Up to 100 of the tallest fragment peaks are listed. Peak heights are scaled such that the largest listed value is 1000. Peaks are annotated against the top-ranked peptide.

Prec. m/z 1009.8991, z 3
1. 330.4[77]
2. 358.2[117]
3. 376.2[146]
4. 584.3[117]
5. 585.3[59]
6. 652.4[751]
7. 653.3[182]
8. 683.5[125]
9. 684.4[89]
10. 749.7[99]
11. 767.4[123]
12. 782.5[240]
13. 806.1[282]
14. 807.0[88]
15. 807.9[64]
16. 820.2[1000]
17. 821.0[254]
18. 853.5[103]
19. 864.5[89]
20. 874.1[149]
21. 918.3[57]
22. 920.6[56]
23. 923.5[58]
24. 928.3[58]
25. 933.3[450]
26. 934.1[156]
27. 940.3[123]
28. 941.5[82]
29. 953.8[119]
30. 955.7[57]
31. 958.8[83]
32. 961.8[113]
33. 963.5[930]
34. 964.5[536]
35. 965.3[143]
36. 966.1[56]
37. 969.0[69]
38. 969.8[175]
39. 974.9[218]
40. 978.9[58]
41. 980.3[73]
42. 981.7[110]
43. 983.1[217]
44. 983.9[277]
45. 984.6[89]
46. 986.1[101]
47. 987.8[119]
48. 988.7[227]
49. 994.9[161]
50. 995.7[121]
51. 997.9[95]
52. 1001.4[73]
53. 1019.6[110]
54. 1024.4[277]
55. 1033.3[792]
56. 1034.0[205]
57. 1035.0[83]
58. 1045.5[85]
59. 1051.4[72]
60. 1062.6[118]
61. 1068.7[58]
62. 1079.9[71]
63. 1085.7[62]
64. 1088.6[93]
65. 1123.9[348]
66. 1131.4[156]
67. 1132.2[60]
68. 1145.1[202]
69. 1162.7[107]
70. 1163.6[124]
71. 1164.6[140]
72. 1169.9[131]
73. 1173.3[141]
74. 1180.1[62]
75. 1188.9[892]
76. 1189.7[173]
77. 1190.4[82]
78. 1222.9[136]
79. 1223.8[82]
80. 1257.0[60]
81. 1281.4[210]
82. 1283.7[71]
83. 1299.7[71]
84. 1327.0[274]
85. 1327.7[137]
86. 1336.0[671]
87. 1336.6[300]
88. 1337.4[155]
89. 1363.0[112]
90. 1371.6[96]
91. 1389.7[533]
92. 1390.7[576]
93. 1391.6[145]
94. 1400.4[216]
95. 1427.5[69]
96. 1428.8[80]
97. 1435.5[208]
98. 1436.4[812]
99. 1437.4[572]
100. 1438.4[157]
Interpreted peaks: y1 +K[+229.1629] 376.2, y3 +FE 652.4, y4 +D 767.4, y6 +PV 963.5, y7 +V 1062.6, y8 +T 1163.6, y10 +PE 1389.7, y11^2 +K[+229.1629] 874.1, y14^2 +SLC[+125.0477] 1088.6, y15^2 +A 1123.9, y15^3 749.7, y16^2 +V 1173.3, y17^2 +V 1222.9, y19^2 +PE 1336.0, b4 584.3, b5 +V 683.5, b6 +V 782.5, b7 +A 853.5, b11^2 820.2, b13^2 +PE 933.3, b15^2 +TV 1033.3, b17^2 +PV 1131.4, b18^2 +D 1188.9, y7-17 1045.5, b2 or y1-18 358.2, b4+i 585.3, y3+i 653.3, y6+i 964.5, y10+i 1390.7
Possible sequences: {"[+229.1629]-GAPEVVASLC[+125.0477]K[+229.1629]PETVPVDFEK[+229.1629]": 0.99}
PTMs: a TMT 6/10/11-plex tag on the N-terminus, N-ethylmaleimide on C10, a TMT 6/10/11-plex tag on K11 and a TMT 6/10/11-plex tag on K21
Cleavages seen: 13 of 20
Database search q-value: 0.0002
From protein: Polyamine-transporting ATPase 13A3 (Atp13a3, Q5XF89)
Residues: 649-669
Neutral mass: 3026.675 Da
Order not fixed by the main ion series: G1-A2, P3-E4, S8-C10, P12-E13, P16-V17, F19-E20

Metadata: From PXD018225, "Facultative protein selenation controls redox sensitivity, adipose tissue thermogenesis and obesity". This sample is of Mus musculus origin. The digest was prepared with trypsin. These are CID spectra acquired on LTQ Orbitrap Velos. Fragment tolerance: 0.5 m/z.